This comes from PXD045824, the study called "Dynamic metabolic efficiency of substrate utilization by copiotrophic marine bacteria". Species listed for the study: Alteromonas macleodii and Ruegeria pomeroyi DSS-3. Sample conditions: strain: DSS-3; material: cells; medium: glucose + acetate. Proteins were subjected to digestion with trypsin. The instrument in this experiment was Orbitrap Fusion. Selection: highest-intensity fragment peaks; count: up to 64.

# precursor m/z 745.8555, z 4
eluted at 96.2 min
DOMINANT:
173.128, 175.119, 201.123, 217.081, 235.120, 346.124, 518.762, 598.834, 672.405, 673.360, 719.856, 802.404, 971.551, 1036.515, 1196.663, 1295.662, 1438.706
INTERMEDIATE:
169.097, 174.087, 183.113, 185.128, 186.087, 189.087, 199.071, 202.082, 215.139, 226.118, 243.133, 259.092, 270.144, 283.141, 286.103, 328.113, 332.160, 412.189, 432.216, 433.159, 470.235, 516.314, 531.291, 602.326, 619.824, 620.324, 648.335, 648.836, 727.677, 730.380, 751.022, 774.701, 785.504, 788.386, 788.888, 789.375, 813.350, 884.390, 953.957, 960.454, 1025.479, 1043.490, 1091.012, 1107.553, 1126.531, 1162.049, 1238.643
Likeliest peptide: LSSEELAANFDDLHPAYAPHEAAVAADR - 99%
Mods: none
Monoisotopic mass: 2979.3999 Da
Precursor mass error: -2.3 ppm
Bonds covered: 14 of 27
Species: Ruegeria pomeroyi
Order taken from the database: L1-S2, S3-L6, A8-L13, P15-Y17, A25-D27
Matched peaks:
| m/z | ion |
|---|---|
| 175.12 | y1 |
| 432.22 | y4 |
| 531.29 | y5 |
| 602.33 | y6 |
| 673.36 | y7 |
| 802.40 | y8 |
| 470.24 | y9++ |
| 1036.52 | y10 |
| 518.76 | y10++ |
| 1107.55 | y11 |
| 1438.71 | y14 |
| 719.86 | y14++ |
| 788.39 | y15++ |
| 751.02 | y21+++ |
| 774.70 | y22+++ |
| 201.12 | b2 |
| 183.11 | b2-H2O |
| 270.14 | b3-H2O |
| 173.13 | a2 |
| 328.11 | int. SEE-H2O |
| 332.16 | int. PAY |
| 346.12 | int. SEE |
| 433.16 | int. SSEE |
| 788.89 | y15++ 13C |